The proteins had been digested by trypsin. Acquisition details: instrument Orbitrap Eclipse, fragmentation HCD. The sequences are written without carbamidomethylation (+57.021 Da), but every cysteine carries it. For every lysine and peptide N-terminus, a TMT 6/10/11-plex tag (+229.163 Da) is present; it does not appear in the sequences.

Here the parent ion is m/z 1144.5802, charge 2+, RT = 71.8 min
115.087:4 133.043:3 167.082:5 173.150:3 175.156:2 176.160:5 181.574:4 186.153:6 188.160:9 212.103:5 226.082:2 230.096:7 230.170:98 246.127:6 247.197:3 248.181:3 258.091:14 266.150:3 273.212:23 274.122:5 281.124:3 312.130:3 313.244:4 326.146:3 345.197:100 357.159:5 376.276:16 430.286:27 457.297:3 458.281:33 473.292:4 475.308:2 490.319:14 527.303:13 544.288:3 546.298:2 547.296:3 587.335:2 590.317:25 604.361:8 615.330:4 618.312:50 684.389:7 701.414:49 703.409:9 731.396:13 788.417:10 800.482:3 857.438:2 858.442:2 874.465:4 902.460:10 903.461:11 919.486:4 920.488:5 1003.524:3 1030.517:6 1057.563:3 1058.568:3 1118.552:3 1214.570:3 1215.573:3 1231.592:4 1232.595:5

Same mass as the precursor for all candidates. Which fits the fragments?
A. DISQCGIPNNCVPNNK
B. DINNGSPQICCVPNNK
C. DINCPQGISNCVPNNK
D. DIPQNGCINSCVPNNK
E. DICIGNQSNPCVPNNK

E

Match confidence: very high, 99%
Fragment ions:
133.043 → immonium C(cam)
212.103 → NP internal
230.096 → PC-CO internal
230.170 → tag ion
246.127 → IC-CO internal
258.091 → PC internal
274.122 → IC internal
326.146 → PNN internal
345.197 → b1
357.159 → PCV internal
376.276 → y1
430.286 → a2
458.281 → b2
473.292 → y2-NH3
490.319 → y2
587.335 → y3-NH3
590.317 → a3
604.361 → y3
618.312 → b3
684.389 → y4-NH3
701.414 → y4
731.396 → b4
788.417 → b5
800.482 → y5
874.465 → a6
902.460 → b6
903.461 → b6 isotope
1030.517 → b7
1057.563 → y7
1058.568 → y7 isotope
1214.570 → b9-NH3
1215.573 → b9-NH3 isotope
1231.592 → b9
1232.595 → b9 isotope